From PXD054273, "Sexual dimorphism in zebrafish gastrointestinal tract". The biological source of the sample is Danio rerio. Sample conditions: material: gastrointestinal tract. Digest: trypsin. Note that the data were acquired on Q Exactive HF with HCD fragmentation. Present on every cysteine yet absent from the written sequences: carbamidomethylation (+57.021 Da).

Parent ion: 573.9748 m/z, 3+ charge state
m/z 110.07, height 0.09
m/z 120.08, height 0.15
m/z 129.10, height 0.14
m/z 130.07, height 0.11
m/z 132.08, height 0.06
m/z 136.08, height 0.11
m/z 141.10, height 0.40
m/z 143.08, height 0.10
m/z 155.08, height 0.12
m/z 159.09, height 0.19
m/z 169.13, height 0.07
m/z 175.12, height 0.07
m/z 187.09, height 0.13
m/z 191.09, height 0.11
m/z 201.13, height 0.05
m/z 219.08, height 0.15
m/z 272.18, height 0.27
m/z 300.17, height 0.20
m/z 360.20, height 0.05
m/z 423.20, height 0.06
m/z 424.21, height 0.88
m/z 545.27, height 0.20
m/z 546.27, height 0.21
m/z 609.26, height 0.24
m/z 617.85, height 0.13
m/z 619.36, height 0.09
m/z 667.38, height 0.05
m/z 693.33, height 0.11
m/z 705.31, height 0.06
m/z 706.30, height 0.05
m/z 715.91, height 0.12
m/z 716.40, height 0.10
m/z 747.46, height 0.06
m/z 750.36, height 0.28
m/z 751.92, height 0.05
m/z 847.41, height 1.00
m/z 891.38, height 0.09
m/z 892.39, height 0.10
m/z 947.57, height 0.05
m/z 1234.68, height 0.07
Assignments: y1 = 175.12; y5 = 619.36; y6 = 747.46; y8 = 947.57; y11 = 1234.68; y11²⁺ = 617.85; y12²⁺ = 667.38; y13²⁺ = 715.91; b2 = 219.08; a2 = 191.09; imm F = 120.08
Leading candidate: SMAPVTGESIKPFISR (0.99)
Calculated mass: 1718.9025 Da
Precursor error: +0.0 ppm
Bond coverage: 8 of 15
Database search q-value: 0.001
From protein: Collagen alpha-1(IV) chain (col4a1, A0A8N7UT91)
Protein positions: 1503-1518
Taxon: Danio rerio
Residues the ladder does not order: S1-M2, T6-E8, S9-I10, P12-S15